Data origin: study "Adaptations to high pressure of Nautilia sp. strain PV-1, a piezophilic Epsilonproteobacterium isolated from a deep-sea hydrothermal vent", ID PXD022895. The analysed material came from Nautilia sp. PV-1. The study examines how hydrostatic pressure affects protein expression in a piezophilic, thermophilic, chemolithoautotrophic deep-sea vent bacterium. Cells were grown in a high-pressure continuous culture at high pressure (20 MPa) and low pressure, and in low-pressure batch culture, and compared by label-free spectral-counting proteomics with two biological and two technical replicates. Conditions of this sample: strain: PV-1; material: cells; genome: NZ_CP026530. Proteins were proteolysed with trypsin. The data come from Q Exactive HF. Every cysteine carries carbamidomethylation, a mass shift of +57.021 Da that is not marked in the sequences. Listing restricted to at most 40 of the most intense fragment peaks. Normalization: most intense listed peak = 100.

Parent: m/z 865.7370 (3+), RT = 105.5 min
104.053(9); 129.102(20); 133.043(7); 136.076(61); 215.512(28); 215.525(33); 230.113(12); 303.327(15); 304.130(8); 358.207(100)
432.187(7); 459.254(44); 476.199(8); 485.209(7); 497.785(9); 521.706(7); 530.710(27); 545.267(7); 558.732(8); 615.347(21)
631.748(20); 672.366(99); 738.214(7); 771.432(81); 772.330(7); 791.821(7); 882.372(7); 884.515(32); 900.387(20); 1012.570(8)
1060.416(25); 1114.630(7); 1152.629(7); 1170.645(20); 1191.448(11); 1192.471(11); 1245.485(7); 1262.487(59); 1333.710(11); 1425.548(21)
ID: EGTFHAEQCMAYGTQIVGGVTPNK
Probability correct: 99%
Mods: only the fixed ones
Elemental formula: C111H171N31O37S2
Theoretical neutral mass: 2594.1894 Da
Mass error: -0.1 ppm
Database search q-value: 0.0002
Measured neutral mass: 2594.189 Da
Order taken from the database: E1-E7, G13-T14, G19-V20, P22-K24
Fragment matches: 104.053 is immonium M, 129.102 is y1-H2O, 133.043 is immonium C(cam), 136.076 is immonium Y, 230.113 is internal-TQ, 358.207 is y3, 459.254 is y4, 485.209 is internal-FHAE, 497.785 is y10-H2O^2, 521.706 is b9-H2O^2, 530.710 is b9^2, 615.347 is y6, 631.748 is b11^2, 672.366 is y7, 771.432 is y8, 772.330 is b7, 882.372 is b8-H2O, 884.515 is y9, 900.387 is b8, 1012.570 is y10, 1060.416 is b9, 1152.629 is y12-H2O, 1170.645 is y12, 1191.448 is b10, 1262.487 is b11, 1333.710 is y13, 1425.548 is b12